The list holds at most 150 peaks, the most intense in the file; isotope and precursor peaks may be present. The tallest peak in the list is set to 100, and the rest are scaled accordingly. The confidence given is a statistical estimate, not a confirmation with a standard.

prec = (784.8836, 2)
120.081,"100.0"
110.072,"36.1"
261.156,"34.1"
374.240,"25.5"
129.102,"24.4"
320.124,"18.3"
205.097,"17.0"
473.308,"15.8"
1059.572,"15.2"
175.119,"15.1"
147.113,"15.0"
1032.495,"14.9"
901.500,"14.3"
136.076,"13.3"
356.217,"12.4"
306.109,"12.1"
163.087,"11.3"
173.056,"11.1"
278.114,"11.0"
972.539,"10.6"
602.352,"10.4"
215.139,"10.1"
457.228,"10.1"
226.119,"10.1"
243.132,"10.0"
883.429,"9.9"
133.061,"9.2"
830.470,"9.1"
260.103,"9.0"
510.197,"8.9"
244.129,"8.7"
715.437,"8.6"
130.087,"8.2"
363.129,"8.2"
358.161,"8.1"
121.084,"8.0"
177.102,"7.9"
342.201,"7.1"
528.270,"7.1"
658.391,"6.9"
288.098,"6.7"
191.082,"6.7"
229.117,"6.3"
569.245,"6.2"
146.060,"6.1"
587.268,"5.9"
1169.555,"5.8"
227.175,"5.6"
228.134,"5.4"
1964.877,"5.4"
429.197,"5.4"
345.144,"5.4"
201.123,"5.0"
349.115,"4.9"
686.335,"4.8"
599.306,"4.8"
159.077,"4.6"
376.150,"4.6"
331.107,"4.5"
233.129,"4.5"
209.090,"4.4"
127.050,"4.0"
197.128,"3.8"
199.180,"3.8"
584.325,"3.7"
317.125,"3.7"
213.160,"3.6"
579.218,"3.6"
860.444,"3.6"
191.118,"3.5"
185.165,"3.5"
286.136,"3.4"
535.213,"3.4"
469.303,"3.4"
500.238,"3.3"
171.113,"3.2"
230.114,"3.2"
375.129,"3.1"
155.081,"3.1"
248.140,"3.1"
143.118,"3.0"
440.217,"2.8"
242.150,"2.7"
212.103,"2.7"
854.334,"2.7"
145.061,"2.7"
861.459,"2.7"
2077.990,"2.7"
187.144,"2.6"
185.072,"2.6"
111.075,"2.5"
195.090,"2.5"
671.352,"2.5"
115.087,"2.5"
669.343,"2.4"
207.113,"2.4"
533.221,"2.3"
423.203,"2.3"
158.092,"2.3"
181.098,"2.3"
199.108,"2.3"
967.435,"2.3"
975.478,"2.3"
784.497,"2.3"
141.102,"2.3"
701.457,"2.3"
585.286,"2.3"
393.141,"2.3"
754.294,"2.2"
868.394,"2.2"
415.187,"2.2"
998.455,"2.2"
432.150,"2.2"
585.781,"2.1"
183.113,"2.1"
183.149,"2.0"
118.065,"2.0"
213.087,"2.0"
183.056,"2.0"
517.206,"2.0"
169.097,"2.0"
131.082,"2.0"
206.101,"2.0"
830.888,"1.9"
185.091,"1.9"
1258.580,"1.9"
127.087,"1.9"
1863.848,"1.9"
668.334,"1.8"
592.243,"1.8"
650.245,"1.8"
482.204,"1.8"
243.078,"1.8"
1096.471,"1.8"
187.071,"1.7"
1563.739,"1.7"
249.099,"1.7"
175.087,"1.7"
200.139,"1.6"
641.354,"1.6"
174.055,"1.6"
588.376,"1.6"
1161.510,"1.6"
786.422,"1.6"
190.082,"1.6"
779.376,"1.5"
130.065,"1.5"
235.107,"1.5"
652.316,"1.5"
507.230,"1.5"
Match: FGDW[Trp->Kynurenin]SAADIEVLNK (0.90)
Formula: C70H105N17O24
Monoisotopic mass: 1567.7518 Da
Matched intensity: 57%
Bond coverage: 12 of 13
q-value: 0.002
Explained peaks: 120.081 = imm F; 261.156 = y2; 374.240 = y3; 129.102 = y1-H2O; 320.124 = b3; 205.097 = b2; 473.308 = y4; 1059.572 = y10; 147.113 = y1; 901.500 = y8; 306.109 = DW[Trp->Kynurenin] internal; 173.056 = GD internal; 278.114 = W[Trp->Kynurenin]S internal; 972.539 = y9; 602.352 = y5; 215.139 = IE-CO internal; 457.228 = DIEV internal; 243.132 = IE internal; 830.470 = y7; 260.103 = W[Trp->Kynurenin]S-H2O internal; 510.197 = b4; 244.129 = y2-NH3; 715.437 = y6; 130.087 = y1-NH3; 363.129 = GDW[Trp->Kynurenin] internal; 358.161 = DIE internal; 121.084 = imm F iso1; 177.102 = a2; 342.201 = IEV internal; 229.117 = DI internal; 228.134 = LN internal; 429.197 = ADIE internal; 345.144 = SAAD internal; 201.123 = DI-CO internal; 159.077 = SA internal; 213.160 = VL internal; 579.218 = b5-H2O; 185.165 = VL-CO internal; 230.114 = SAA internal; 375.129 = DW[Trp->Kynurenin]S-H2O internal; 212.103 = SAA-H2O internal; 854.334 = b8; 145.061 = GD-CO internal; 393.141 = DW[Trp->Kynurenin]S internal; 131.082 = SA-CO internal; 206.101 = b2 iso1; 482.204 = a4; 1096.471 = b10; 187.071 = AD internal; 200.139 = LN-CO internal

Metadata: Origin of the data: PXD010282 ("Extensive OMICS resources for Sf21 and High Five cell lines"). Species listed for the study: Spodoptera frugiperda and Trichoplusia ni. The sample: strain: Sf21; material: cells; extract: tryptic peptides, high pH reversed-phase prefractionated; method: MaxQuant Andromeda peak list, HCD FTMS. Protein cleavage by trypsin. Note that fragments of known charge are reported as if singly charged.